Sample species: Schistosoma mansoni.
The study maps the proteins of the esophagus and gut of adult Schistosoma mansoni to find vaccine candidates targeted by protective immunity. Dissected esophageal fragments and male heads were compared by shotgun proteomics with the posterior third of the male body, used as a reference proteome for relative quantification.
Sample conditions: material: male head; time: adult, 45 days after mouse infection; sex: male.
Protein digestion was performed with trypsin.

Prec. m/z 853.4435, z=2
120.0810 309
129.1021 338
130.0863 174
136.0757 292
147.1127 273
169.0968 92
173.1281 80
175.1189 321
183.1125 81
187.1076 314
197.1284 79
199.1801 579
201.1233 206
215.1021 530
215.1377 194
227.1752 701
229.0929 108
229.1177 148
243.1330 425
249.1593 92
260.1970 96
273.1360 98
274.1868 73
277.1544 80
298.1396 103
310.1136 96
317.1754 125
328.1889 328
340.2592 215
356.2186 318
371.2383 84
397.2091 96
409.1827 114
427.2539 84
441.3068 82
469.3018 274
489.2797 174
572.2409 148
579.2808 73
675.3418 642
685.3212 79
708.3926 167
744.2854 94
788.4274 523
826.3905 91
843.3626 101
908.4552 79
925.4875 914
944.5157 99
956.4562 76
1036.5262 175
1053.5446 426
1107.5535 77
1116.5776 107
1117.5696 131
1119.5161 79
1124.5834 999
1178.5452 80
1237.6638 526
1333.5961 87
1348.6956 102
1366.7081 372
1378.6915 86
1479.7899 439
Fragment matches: y_1 +K 147.1127, y_2 +L 260.1970, y_6 708.3926, y_8 +HV 944.5157, y_10 +GD 1116.5776, y_12 +YV 1378.6915, b_2 +DV 215.1021, b_3 +L 328.1889, b_12 1333.5961, y_1-H2O 129.1021, y_1-NH3 130.0863, a_2 187.1076, Y immonium 136.0757
Suggested sequence: DVLYVGDHVYGDILK (confidence 99%)
Modified residues: none
Calculated mass: 1704.8723 Da
Intensity explained: 20%
Bonds covered: 8 of 14
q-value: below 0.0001
Organism: Schistosoma mansoni
Order not fixed by the main ion series: D1-V2, Y4-V5, G6-D7, H8-V9, Y10-D12
Another precursor seems to contribute: LILEIAQHLGENTVR [z=2] - y_1 175.1189, b_2 227.1752, y_2 274.1868, b_3 340.2592, b_4 469.3018, y_4 489.2797, y_6 675.3418, y_7 788.4274, y_8 925.4875, y_9 1053.5446, y_10 1124.5834, y_11 1237.6638, y_12 1366.7081, y_13 1479.7899